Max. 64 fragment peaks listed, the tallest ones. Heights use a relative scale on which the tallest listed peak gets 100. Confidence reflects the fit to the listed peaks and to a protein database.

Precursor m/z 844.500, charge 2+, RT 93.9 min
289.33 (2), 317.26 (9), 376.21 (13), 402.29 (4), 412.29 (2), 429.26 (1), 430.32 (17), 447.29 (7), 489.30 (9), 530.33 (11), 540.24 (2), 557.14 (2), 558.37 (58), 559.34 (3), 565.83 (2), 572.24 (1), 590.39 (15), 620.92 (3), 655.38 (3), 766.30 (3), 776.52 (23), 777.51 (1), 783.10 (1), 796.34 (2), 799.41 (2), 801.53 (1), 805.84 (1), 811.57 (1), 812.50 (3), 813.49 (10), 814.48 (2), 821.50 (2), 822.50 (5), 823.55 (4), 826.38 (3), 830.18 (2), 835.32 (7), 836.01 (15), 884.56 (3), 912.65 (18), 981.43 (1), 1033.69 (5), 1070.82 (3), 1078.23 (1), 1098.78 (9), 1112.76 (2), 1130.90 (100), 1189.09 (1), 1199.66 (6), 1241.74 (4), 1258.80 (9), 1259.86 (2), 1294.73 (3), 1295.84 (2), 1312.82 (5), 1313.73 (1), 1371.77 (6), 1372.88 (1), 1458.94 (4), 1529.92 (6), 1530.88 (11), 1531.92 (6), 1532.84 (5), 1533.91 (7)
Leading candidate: (tmt)-SLQPWAWTLK(tmt)
Estimated confidence: 0.99
Not ruled out: none in contention
Molecular formula: C76[13C]8H128N16[15N]2O18
Bond coverage: 8 of 9
Organism: Homo sapiens
Measured neutral mass: 1686.985 Da
Stretches of unproven order: W5-A6
Assigned peaks: 317.26 -> b1, 376.21 -> y1, 402.29 -> a2, 412.29 -> b2-H2O, 430.32 -> b2, 489.30 -> y2, 530.33 -> a3, 540.24 -> b3-H2O, 558.37 -> b3, 559.34 -> b3 M+1, 565.83 -> y7++, 590.39 -> y3, 620.92 -> y8-H2O++, 655.38 -> b4, 776.52 -> y4, 777.51 -> y4 M+1, 813.49 -> a5, 884.56 -> a6, 912.65 -> b6, 1033.69 -> y6, 1098.78 -> b7, 1112.76 -> y7-H2O, 1130.90 -> y7, 1199.66 -> b8, 1241.74 -> y8-NH3, 1258.80 -> y8, 1259.86 -> y8 M+1, 1294.73 -> b9-H2O, 1312.82 -> b9, 1313.73 -> b9 M+1, 1371.77 -> y9, 1372.88 -> y9 M+1

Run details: This sample is of Homo sapiens origin. Conditions of this sample: material: bronchoalveolar lavage fluid supernatant; mixed groups: active TB pretreatment and end of treatment in one TMT set; extract: albumin and IgG depleted, C18 StageTip fractionated peptides; fraction: fraction 9. For digestion, trypsin was used. MS/MS on Orbitrap Fusion Lumos, fragmentation by CID. Fragment masses are of low resolution, good to about 0.5 m/z.